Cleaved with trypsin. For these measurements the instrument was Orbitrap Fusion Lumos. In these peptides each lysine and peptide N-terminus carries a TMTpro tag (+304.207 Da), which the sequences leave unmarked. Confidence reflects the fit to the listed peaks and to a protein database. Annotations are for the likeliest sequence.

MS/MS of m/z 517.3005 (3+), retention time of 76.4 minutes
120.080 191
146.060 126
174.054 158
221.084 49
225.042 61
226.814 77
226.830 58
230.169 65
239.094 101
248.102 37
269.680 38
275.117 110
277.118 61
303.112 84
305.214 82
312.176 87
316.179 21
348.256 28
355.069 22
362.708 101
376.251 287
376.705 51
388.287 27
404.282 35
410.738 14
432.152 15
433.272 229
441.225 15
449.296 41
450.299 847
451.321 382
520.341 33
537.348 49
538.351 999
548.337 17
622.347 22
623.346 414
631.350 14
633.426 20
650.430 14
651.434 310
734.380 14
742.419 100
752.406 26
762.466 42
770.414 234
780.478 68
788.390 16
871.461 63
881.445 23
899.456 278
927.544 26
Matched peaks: 451.32 (y1) | 538.35 (y2) | 269.68 (y2^2) | 651.43 (y3) | 780.48 (y4) | 927.54 (y5) | 376.25 (b1) | 433.27 (b2) | 623.35 (b3) | 770.41 (b4) | 899.46 (b5) | 520.34 (y2-H2O) | 633.43 (y3-H2O) | 762.47 (y4-H2O) | 752.41 (b4-H2O) | 881.45 (b5-H2O) | 348.26 (a1) | 742.42 (a4) | 871.46 (a5) | 248.10 (int GW[Trp->Kynurenin]) | 277.12 (int FE) | 120.08 (imm(F)) | 305.21 (intact tag)
Peptide candidates: {"AGW[Trp->Kynurenin]FELSK": "90%"}
PTMs: oxidation to kynurenine on W3; Calculated mass: 1548.8797 Da; Mass error: -0.0 ppm; Cleavages seen: 7 of 7; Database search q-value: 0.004; Measured neutral mass: 1548.880 Da; Residues the ladder does not order: none